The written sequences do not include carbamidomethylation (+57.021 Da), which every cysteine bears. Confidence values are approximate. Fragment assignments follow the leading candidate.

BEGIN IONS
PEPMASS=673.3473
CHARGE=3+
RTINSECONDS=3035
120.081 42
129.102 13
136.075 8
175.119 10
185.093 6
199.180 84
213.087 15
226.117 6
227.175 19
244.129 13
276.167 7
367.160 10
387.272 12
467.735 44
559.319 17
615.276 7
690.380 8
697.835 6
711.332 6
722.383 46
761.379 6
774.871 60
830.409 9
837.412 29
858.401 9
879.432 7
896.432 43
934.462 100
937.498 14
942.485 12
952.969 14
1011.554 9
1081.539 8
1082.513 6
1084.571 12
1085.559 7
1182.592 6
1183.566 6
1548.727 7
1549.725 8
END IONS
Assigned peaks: immonium F = 120.081 | immonium Y = 136.075 | y1 = 175.119 | internal PD-CO = 185.093 | a2 = 199.180 | internal PD = 213.087 | b2 = 227.175 | internal N[+0.9840]K = 244.129 | internal PGPD = 367.160 | y3 = 387.272 | y8++ = 467.735 | y5 = 559.319 | internal PGPDTF = 615.276 | y12++ = 697.835 | y6 = 722.383 | y14++ = 774.871 | y15-NH3++ = 830.409 | y7 = 837.412 | y16++ = 896.432 | y8 = 934.462 | b9 = 937.498 | y17++ = 952.969 | y9 = 1081.539 | b10 = 1084.571 | y14 = 1548.727 | y14 13C = 1549.725
Possible peptides:
- LIN[+0.9840]KPGPDTFPDYGDVLR | very strong
PTMs: deamidation on N3
Chemical formula: C92H140N22O29
Precursor error: +2.2 ppm
Share of listed intensity explained: 86%
Backbone bonds with an ion: 11 of 17
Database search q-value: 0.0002
From protein: Death domain-associated protein 6 (DAXX, Q9UER7)
Protein positions: 274-291
Observed mass: 2017.020 Da
Order not shown by the fragments: N3-K4, P5-G6, P7-T9, G14-D15, V16-L17

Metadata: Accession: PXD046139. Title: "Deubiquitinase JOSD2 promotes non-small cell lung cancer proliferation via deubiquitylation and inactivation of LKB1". Derived from Homo sapiens. Protein digestion was performed with trypsin. Fragmentation was carried out by HCD, with Q Exactive Plus as the instrument.